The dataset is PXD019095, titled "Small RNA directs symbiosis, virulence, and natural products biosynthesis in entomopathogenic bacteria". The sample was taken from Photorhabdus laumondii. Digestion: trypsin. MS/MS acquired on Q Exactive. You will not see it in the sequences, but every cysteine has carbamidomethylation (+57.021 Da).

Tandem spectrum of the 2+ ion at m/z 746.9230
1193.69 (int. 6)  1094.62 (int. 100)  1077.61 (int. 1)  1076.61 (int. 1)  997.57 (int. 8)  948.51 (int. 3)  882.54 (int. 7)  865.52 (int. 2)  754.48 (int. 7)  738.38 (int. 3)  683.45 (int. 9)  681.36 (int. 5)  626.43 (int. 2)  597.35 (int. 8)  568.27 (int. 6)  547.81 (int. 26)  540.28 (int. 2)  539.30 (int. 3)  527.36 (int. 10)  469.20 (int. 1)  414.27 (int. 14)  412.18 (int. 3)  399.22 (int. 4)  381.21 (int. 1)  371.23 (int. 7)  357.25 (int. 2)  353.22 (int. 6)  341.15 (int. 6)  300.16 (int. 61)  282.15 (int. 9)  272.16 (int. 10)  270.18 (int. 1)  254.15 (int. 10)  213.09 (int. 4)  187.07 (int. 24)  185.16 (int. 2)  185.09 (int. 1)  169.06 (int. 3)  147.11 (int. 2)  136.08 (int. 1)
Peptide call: EGIVPDQAGVIGPIK
Estimated confidence: high, 99%
Elemental formula: C67H113N17O21
Share of listed intensity explained: 92%
Backbone bonds with an ion: 12 of 14
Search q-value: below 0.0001
Organism: Photorhabdus laumondii
Measured neutral mass: 1491.831 Da
Order not fixed by the main ion series: E1-G2, P13-I14
Fragment ions: 147.11 (y1), 169.06 (b2-18), 185.09 (int PD-28), 187.07 (b2), 213.09 (int PD), 270.18 (int GIV), 272.16 (a3), 282.15 (b3-18), 300.16 (b3), 341.15 (int PDQ), 357.25 (y3), 371.23 (a4), 381.21 (b4-18), 399.22 (b4), 412.18 (int PDQA), 414.27 (y4), 469.20 (int PDQAG), 527.36 (y5), 539.30 (y11-17^2+), 547.81 (y11^2+), 568.27 (int PDQAGV), 597.35 (y12^2+), 626.43 (y6), 683.45 (y7), 754.48 (y8), 865.52 (y9-17), 882.54 (y9), 997.57 (y10), 1076.61 (y11-18), 1077.61 (y11-18 M+1), 1094.62 (y11), 1193.69 (y12)